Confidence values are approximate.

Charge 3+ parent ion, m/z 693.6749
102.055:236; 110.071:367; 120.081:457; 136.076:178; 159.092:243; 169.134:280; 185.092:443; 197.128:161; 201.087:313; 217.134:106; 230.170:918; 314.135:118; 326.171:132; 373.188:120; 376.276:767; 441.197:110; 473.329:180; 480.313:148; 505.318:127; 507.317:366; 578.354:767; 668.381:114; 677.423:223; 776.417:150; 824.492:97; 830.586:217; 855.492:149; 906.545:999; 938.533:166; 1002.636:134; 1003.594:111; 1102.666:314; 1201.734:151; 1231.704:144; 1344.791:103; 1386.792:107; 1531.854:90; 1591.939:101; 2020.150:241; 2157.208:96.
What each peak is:
- y1, 376.28
- y2, 507.32
- y3, 578.35
- y4, 677.42
- y5, 824.49
- y6, 938.53
- b2, 185.09
- b3, 314.14
- internal-EPV, 326.17
- internal-PVED, 441.20
- Imm-E, 102.06
- Imm-F, 120.08
- tag ion, 230.17
What it could be: {"(ac)-AAEPVEDNC(cam)INFVAMK(tmt)": "99%"}
PTMs: acetylation on the N-terminus, carbamidomethylation on C9 and a TMT 6/10/11-plex tag on K16
Formula: C87[13C]4H144N21[15N]O29S2
Bond coverage: 8 of 15
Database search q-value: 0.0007
From protein: Interleukin-18 (IL18, Q14116)
Residues the ladder does not order: A1-A2, P4-I10

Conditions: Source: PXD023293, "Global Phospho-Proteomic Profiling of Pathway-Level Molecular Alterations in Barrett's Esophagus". Sample origin: Homo sapiens. The sample: material: esophageal biopsy; multiplexed: Barrett's esophagus, paired adjacent normal and non-Barrett's control biopsies. Protease for the digest: trypsin. Instrument for these spectra: Q Exactive HF-X. Multiply charged fragments may be listed at their singly charged m/z, since the data were charge-deconvoluted.